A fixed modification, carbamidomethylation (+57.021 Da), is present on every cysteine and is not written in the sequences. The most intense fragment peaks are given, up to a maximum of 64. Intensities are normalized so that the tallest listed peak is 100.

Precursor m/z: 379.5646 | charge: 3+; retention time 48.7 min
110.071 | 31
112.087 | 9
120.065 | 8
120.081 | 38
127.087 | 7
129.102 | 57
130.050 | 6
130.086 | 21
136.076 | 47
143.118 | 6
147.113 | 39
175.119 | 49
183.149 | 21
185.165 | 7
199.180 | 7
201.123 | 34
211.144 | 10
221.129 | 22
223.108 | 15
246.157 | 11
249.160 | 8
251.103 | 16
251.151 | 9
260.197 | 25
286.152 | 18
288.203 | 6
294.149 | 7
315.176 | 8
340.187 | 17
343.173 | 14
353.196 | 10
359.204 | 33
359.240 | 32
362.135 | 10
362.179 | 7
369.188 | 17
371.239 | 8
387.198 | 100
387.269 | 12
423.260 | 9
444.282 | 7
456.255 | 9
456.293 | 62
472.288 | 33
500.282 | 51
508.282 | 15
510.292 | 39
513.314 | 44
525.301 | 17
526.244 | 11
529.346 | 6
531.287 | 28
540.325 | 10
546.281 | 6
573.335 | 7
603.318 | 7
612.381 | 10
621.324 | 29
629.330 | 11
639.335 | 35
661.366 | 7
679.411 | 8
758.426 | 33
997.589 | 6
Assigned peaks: y1 +R (175.119), y2 +A (246.157), y3 +L (359.240), y4 +P (456.293), y5 +G (513.314), y6 +V (612.381), b5 (525.301), b5-NH3 (508.282), immonium R-NH3 (112.087)
Candidate peptides:
1. GKPIEVGPLAR (confident, 99%)
Precursor error: +0.6 ppm
Cleavages seen: 6 of 10
Measured neutral mass: 1135.672 Da
Termini: one end was not made by the enzyme

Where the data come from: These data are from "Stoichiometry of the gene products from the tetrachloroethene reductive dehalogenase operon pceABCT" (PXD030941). The protease used was trypsin. Recorded on Orbitrap Exploris 480.